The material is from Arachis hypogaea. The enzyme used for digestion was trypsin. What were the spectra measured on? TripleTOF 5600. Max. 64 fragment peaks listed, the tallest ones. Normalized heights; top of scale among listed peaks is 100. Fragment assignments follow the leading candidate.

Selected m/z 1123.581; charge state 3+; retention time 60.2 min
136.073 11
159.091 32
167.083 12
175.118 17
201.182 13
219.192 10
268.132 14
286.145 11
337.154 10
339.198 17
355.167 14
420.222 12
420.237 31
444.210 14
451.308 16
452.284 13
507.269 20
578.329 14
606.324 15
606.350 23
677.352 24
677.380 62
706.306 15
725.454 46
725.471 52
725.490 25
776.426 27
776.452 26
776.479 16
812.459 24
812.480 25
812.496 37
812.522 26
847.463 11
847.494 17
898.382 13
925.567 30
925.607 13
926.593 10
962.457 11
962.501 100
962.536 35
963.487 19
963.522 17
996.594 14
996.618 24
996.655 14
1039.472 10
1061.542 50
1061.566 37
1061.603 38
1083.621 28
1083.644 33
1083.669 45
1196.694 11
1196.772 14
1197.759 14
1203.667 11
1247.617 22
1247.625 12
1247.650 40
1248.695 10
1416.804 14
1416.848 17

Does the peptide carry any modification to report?
Yes, report an iTRAQ 8-plex tag on the N-terminus.

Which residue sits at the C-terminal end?
It is arginine (R).

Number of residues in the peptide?
Number of residues: 29.

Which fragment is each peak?
b(7) (962.501); b(4) (677.380); y(6) (725.471); b(9) (1247.650); b(8) (1061.566); y(7) (812.496); y(10) (1083.644); Imm-W (159.091); b(1) (420.237); y(8) (925.567); b(5) (776.452); y(9) (996.618); b(3) (606.350); b(2) (507.269); b(6) (847.494); y(1) (175.118); y(13) (1416.804); internal PSTSA (444.210); internal PLQL (452.284); Imm-Y (136.073)

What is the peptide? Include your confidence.
(itraq8)-DSVAVADVWPSTSAFDGYLSALSPLQLVR - confident

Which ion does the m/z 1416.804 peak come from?
That's y(13) at m/z 1416.804, in other words the last 13 residues (GYLSALSPLQLVR), charge 1+.